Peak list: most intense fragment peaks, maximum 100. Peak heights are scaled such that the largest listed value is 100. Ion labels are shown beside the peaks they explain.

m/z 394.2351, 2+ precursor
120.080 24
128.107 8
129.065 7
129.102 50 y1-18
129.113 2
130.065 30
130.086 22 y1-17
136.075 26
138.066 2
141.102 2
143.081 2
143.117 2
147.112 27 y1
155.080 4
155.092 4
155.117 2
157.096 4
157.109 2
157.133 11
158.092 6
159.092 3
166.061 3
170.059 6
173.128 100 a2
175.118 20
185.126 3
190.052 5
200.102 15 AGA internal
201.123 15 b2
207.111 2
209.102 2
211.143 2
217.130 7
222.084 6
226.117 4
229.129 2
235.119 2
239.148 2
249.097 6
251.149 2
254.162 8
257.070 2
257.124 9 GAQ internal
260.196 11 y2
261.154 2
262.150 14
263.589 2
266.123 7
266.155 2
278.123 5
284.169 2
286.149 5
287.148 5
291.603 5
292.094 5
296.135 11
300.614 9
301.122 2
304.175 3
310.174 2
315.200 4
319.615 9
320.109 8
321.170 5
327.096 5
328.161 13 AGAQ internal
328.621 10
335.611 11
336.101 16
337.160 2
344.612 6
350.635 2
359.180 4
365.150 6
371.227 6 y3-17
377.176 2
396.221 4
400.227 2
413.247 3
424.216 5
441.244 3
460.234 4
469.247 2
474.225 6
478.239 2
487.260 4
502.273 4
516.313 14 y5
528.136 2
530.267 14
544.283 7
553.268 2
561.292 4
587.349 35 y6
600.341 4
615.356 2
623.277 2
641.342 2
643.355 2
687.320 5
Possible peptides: {"SLAGAQLK": 0.90}
Modifications: none
Error: -5.5 ppm
Explained intensity: 40%
Bonds covered: 4 of 7
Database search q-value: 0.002
Organism: Mus musculus
Precursor neutral mass: 786.456 Da
Order taken from the database: S1-L2, G4-Q6

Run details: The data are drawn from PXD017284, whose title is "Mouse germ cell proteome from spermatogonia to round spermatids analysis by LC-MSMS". Organism: Mus musculus. Sample details: material: male germ cells; fraction: fraction 3. The peptides come from proteins digested with trypsin. Tandem mass spectra were obtained on Q Exactive HF by means of HCD fragmentation.